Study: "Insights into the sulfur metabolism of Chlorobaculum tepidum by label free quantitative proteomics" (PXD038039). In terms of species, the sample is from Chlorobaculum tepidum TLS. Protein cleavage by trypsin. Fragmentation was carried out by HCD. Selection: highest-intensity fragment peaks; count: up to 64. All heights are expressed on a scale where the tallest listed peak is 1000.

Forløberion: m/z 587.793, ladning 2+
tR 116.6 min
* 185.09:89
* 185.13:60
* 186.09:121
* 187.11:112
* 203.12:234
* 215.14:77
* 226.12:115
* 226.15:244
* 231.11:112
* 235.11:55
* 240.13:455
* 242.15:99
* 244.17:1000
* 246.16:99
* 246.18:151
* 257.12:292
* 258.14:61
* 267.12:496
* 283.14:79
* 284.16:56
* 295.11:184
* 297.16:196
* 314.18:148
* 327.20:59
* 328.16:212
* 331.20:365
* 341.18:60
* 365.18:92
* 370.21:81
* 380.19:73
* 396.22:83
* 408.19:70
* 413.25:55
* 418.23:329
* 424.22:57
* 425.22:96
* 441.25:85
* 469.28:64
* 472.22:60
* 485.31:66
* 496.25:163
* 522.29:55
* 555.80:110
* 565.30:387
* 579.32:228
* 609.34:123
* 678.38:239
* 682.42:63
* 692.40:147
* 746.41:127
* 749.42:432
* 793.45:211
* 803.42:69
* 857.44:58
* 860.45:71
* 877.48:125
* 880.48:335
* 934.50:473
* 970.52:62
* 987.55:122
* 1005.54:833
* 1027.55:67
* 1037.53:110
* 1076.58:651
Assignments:
* 246.18 = y2 +VK
* 522.29 = y4 +FE
* 579.32 = y5 +G
* 692.40 = y6 +L
* 793.45 = y7 +T
* 880.48 = y8 +S
* 1027.55 = y9 +F
* 295.11 = b2 +M[+15.9949]F
* 231.11 = b2-CH4SO
* 267.12 = a2
* 555.80 = precursor-CH4SO^2
Candidate sequences:
#1 M[+15.9949]FSTLGFEVK, 0.99
Chemical formula: C54H83N11O16S
Monoisotopic mass: 1173.5740 Da
Intensity explained: 18%
From protein: Pseudouridine synthase (rsuA, Q8KF53)
Observed mass: 1173.571 Da
Order taken from the database: F7-E8, V9-K10